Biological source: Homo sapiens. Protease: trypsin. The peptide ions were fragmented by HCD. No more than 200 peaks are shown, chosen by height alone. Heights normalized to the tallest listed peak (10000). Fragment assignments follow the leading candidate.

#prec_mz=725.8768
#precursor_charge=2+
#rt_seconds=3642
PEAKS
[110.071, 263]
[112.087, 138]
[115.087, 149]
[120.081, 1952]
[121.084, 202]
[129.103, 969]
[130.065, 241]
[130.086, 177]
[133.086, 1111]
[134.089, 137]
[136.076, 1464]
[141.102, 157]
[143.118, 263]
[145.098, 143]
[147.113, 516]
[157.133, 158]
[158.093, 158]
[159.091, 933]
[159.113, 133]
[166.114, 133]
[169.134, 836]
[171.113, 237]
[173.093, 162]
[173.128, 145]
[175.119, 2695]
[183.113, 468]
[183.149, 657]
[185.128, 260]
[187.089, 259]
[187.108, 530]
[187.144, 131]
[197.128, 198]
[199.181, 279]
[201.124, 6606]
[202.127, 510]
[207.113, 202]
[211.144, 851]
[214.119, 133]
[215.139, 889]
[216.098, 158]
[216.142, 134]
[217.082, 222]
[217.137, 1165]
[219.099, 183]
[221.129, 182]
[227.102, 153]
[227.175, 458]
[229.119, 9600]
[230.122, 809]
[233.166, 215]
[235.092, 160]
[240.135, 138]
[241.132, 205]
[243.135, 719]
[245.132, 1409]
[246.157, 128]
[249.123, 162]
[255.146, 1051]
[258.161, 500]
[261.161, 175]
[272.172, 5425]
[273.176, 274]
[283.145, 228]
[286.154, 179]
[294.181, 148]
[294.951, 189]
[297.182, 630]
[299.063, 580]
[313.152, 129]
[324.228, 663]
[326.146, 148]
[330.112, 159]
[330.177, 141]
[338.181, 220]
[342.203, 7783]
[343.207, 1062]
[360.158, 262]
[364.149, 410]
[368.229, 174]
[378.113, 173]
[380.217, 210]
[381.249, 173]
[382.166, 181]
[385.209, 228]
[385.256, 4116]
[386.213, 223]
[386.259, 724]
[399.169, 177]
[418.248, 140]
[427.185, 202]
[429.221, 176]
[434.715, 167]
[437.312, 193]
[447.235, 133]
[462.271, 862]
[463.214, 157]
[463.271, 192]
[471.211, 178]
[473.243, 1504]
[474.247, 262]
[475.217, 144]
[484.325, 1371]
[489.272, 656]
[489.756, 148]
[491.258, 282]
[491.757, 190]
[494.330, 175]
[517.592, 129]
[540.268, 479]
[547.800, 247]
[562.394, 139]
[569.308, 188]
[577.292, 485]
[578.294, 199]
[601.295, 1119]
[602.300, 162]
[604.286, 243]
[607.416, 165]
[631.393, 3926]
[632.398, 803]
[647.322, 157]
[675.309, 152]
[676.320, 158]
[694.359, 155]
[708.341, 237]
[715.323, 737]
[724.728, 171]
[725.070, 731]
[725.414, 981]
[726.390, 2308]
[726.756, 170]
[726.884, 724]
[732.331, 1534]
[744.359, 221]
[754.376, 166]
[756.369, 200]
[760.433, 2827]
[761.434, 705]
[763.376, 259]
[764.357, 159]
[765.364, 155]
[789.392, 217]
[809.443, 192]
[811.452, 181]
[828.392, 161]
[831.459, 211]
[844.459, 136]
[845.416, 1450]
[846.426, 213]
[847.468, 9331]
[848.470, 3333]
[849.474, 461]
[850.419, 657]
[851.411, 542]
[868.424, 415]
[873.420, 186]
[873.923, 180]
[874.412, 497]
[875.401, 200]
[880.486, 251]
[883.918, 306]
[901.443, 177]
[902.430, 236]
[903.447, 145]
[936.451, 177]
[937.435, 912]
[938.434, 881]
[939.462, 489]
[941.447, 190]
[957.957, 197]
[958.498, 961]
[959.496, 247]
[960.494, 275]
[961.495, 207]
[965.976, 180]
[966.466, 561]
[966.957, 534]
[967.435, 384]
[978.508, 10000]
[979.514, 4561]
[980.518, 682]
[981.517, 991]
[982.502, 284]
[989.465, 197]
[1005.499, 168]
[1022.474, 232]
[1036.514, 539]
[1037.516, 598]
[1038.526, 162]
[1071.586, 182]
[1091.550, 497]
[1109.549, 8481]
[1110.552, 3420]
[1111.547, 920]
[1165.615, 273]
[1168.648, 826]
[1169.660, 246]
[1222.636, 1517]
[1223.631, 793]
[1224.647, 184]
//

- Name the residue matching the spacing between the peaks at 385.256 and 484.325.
  gap=99.069; residue=valine (V); residue mass=99.068

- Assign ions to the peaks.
  175.12 y1+ +R; 272.17 y2+ +P; 385.26 y3+ +L; 484.33 y4+ +V; 631.39 y5+ +F; 760.43 y6+ +E; 847.47 y7+ +S; 978.51 y8+ +M; 489.76 y8++; 1109.55 y9+ +M; 1222.64 y10+ +L; 229.12 b2+ +DL; 342.20 b3+ +L; 473.24 b4+ +M; 604.29 b5+ +M; 967.44 b8+ +SEF; 158.09 y1-NH3+; 255.15 y2-NH3+; 368.23 y3-NH3+; 960.49 y8-H2O+; 201.12 a2+; 183.15 internal LP-CO; 199.18 internal LL-CO; 211.14 internal LP; 217.08 internal SE; 217.14 internal LM-CO; 227.18 internal LL; 245.13 internal LM; 364.15 internal SEF; 489.27 internal EFVL; 112.09 imm(R-NH3); 120.08 imm(F); 121.08 imm(F) isotope; 202.13 a2+ isotope; 230.12 b2+ isotope; 273.18 y2+ isotope; 343.21 b3+ isotope; 386.26 y3+ isotope; 474.25 b4+ isotope; 632.40 y5+ isotope; 761.43 y6+ isotope; 848.47 y7+ isotope; 849.47 y7+ 2nd isotope; 961.50 y8-H2O+ isotope; 979.51 y8+ isotope; 980.52 y8+ 2nd isotope; 1110.55 y9+ isotope; 1111.55 y9+ 2nd isotope; 1223.63 y10+ isotope

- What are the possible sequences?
  DLLMMSEFVLPR
Est. probability: 99%

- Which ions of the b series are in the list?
  b2, b3, b4, b5 and b8.

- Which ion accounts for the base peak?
  The ion y8+ gives the peak at m/z 978.508; it corresponds to the last 8 residues (MSEFVLPR), charge 1+.

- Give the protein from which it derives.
  E3 ubiquitin-protein ligase UBR3 (UBR3, Q6ZT12), residues 201 to 212.